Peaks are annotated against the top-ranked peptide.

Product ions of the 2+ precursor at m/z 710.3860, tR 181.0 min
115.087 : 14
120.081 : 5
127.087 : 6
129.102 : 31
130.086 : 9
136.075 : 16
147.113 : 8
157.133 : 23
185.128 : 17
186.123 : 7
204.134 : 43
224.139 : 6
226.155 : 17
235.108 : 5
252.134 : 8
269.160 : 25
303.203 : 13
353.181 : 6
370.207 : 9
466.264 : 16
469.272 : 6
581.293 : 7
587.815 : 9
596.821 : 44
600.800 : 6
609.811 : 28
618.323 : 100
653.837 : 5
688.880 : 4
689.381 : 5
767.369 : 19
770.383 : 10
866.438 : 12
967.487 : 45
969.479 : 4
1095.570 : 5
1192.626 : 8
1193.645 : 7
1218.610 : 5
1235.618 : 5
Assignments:
129.10 → a1
130.09 → y1-17
136.08 → imm. Y
147.11 → y1
186.12 → y2-18
204.13 → y2
226.16 → internal PK
303.20 → y3
466.26 → y4
581.29 → y5
587.82 → y10-18^2
596.82 → y10^2
767.37 → y6
866.44 → y7
967.49 → y8
1192.63 → y10
Likeliest peptide: (carb)-IAPKTVWDYVGK (prob. 0.98)
Mass error: +1.2 ppm
Intensity explained: 49%
Order taken from the database: I1-A2, P3-K4

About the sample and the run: The analysed material came from Homo sapiens. Sample details: strain: LoVo. For digestion, trypsin was used. Fragmentation technique: HCD.